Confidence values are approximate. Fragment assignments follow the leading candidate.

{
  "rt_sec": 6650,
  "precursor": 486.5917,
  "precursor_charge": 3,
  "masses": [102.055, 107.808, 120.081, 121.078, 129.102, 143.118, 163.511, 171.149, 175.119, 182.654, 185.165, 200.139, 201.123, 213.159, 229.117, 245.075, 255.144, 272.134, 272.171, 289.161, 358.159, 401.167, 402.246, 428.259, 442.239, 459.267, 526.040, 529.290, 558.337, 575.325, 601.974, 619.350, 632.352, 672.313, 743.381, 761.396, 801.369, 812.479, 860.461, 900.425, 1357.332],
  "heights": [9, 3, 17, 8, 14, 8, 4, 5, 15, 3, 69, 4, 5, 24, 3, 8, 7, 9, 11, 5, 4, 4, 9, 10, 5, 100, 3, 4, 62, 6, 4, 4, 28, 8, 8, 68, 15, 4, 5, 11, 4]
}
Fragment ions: 459.267 y4, 558.337 y5, 175.119 y1, 801.369 b7, 900.425 b8, 102.055 E immonium, 402.246 y3, 272.134 y2-NH3, 245.075 internal-DE, 672.313 b6, 442.239 y4-NH3, 289.161 y2, 201.123 internal-LD-CO, 358.159 internal-DEL, 200.139 b2, 229.117 internal-LD
Plausible peptides:
- AKDELDEVVGLNR, probability 0.99
Precursor error: +0.8 ppm
Matched intensity: 46%
Backbone bonds with an ion: 8 of 12
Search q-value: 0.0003
Measured neutral mass: 1456.753 Da
Order not shown by the fragments: A1-K2, D3-D6

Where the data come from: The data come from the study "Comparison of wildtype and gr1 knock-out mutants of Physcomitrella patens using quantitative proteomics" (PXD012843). Sample source (organism): Physcomitrium patens. Sample details: material: protonema; treatment: high light; time: 1 h; mixed genotypes: wild type background (plastid roGFP2 sensor line) and gr1 knockout. Digestion was done with trypsin. For these measurements the instrument was Q Exactive and fragmentation was done by HCD.